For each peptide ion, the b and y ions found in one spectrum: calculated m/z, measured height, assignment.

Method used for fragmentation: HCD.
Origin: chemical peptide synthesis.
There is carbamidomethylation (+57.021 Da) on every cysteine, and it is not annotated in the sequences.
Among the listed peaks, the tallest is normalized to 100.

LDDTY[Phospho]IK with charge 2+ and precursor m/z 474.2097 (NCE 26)
1. 147.113,"4" "y1"
2. 229.118,"30" "b2"
3. 260.197,"5" "y2"
4. 344.145,"5" "b3"
5. 445.193,"1" "b4"
6. 503.227,"11" "y3"
7. 604.274,"21" "y4"
8. 688.223,"3" "b5"
9. 719.301,"82" "y5"
10. 834.328,"100" "y6"

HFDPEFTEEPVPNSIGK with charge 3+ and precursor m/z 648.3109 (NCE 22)
1. 147.113,"2" "y1"
2. 204.134,"5" "y2"
3. 285.135,"2" "b2"
4. 308.177,"11" "y6(2+)"
5. 387.166,"4" "b6(2+)"
6. 400.162,"5" "b3"
7. 406.237,"40" "y8(2+)"
8. 437.690,"10" "b7(2+)"
9. 470.759,"6" "y9(2+)"
10. 502.211,"6" "b8(2+)"
11. 566.733,"7" "b9(2+)"
12. 615.259,"4" "b10(2+)"
13. 615.346,"55" "y6"
14. 626.257,"20" "b5"
15. 714.414,"4" "y7"
16. 773.325,"34" "b6"
17. 811.467,"100" "y8"
18. 874.373,"17" "b7"
19. 940.510,"18" "y9"
20. 1003.416,"29" "b8"
21. 1069.552,"5" "y10"
22. 1132.458,"34" "b9"
23. 1328.579,"3" "b11"

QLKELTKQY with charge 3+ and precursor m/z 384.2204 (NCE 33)
1. 182.081,"100" "y1"
2. 242.150,"6" "b2"
3. 310.140,"52" "y2"
4. 357.213,"26" "b6(2+)"
5. 370.245,"3" "b3"
6. 421.261,"19" "b7(2+)"
7. 438.235,"45" "y3"
8. 455.256,"19" "y7(2+)"
9. 485.290,"6" "b8(2+)"
10. 499.287,"13" "b4"
11. 539.282,"35" "y4"
12. 652.366,"6" "y5"
13. 713.419,"3" "b6"

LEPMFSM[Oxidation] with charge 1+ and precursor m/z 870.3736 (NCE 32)
1. 166.053,"38" "y1"
2. 243.134,"16" "b2"
3. 253.085,"41" "y2"
4. 340.187,"8" "b3"
5. 400.154,"47" "y3"
6. 471.227,"5" "b4"
7. 531.194,"9" "y4"
8. 618.296,"4" "b5"
9. 628.247,"100" "y5"

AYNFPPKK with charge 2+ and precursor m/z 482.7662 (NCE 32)
1. 147.113,"10" "y1"
2. 235.108,"25" "b2"
3. 275.208,"4" "y2"
4. 349.151,"18" "b3"
5. 365.716,"2" "y6(2+)"
6. 372.261,"15" "y3"
7. 447.248,"6" "y7(2+)"
8. 469.313,"100" "y4"
9. 496.219,"2" "b4"
10. 616.382,"23" "y5"
11. 730.425,"49" "y6"
12. 893.488,"5" "y7"

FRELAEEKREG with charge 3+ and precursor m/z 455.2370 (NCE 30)
1. 217.113,"7" "b3(2+)"
2. 245.143,"18" "y4(2+)"
3. 273.655,"8" "b4(2+)"
4. 304.177,"8" "b2"
5. 309.174,"6" "b5(2+)"
6. 309.664,"61" "y5(2+)"
7. 361.183,"38" "y3"
8. 373.695,"6" "b6(2+)"
9. 374.185,"12" "y6(2+)"
10. 409.704,"15" "y7(2+)"
11. 433.219,"44" "b3"
12. 466.246,"8" "y8(2+)"
13. 489.278,"78" "y4"
14. 502.264,"3" "b8(2+)"
15. 530.767,"8" "y9(2+)"
16. 546.303,"81" "b4"
17. 608.818,"6" "y10(2+)"
18. 617.341,"91" "b5"
19. 618.321,"100" "y5"
20. 746.383,"75" "b6"
21. 747.363,"75" "y6"
22. 818.400,"13" "y7"
23. 875.426,"14" "b7"

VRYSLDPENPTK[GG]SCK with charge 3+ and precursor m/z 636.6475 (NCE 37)
1. 147.113,"4" "y1"
2. 256.177,"3" "b2"
3. 307.143,"2" "y2"
4. 367.695,"3" "b6(2+)"
5. 394.175,"4" "y3"
6. 416.222,"1" "b7(2+)"
7. 417.711,"6" "y6(2+)"
8. 506.272,"6" "b4"
9. 619.356,"7" "b5"
10. 734.383,"100" "b6"
11. 737.361,"6" "y5"
12. 831.436,"3" "b7"
13. 834.414,"20" "y6"
14. 948.457,"3" "y7"
15. 960.479,"13" "b8"
16. 1074.521,"6" "b9"

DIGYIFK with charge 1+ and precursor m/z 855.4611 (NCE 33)
1. 147.113,"19" "y1"
2. 229.118,"31" "b2"
3. 286.140,"100" "b3"
4. 294.181,"76" "y2"
5. 407.265,"37" "y3"
6. 449.203,"98" "b4"
7. 562.287,"16" "b5"
8. 570.329,"12" "y4"
9. 627.350,"23" "y5"
10. 709.356,"3" "b6"
11. 740.434,"14" "y6"

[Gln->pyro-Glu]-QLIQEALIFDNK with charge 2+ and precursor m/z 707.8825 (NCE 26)
1. 147.113,"12" "y1"
2. 261.156,"26" "y2"
3. 338.207,"21" "b3"
4. 376.183,"28" "y3"
5. 466.266,"22" "b4"
6. 523.251,"100" "y4"
7. 539.282,"17" "y9(2+)"
8. 595.309,"47" "b5"
9. 636.335,"46" "y5"
10. 666.346,"68" "b6"
11. 749.419,"37" "y6"
12. 779.430,"32" "b7"
13. 820.456,"53" "y7"
14. 892.514,"9" "b8"
15. 949.499,"55" "y8"
16. 1077.557,"29" "y9"

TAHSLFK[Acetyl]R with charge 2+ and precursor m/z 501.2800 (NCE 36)
1. 175.119,"16" "y1"
2. 310.151,"15" "b3"
3. 345.224,"4" "y2"
4. 397.183,"3" "b4"
5. 415.238,"39" "y6(2+)"
6. 450.756,"3" "y7(2+)"
7. 492.293,"17" "y3"
8. 605.377,"30" "y4"
9. 657.336,"1" "b6"
10. 692.409,"100" "y5"
11. 829.468,"14" "y6"

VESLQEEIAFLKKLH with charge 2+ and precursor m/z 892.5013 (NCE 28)
1. 156.077,"100" "y1"
2. 229.118,"30" "b2"
3. 269.161,"30" "y2"
4. 316.150,"40" "b3"
5. 397.256,"33" "y3"
6. 429.234,"10" "b4"
7. 525.351,"30" "y4"
8. 557.293,"13" "b5"
9. 614.358,"3" "y10(2+)"
10. 638.435,"24" "y5"
11. 678.388,"15" "y11(2+)"
12. 686.336,"11" "b6"
13. 734.930,"18" "y12(2+)"
14. 758.424,"4" "b13(2+)"
15. 778.446,"70" "y13(2+)"
16. 785.503,"31" "y6"
17. 814.967,"21" "b14(2+)"
18. 815.378,"7" "b7"
19. 842.967,"19" "y14(2+)"
20. 856.540,"50" "y7"
21. 928.462,"10" "b8"
22. 969.624,"27" "y8"
23. 999.499,"9" "b9"
24. 1098.667,"29" "y9"
25. 1146.568,"8" "b10"
26. 1227.710,"40" "y10"
27. 1259.652,"4" "b11"
28. 1355.768,"21" "y11"
29. 1468.852,"4" "y12"
30. 1515.842,"15" "b13"
31. 1555.884,"9" "y13"
32. 1628.926,"24" "b14"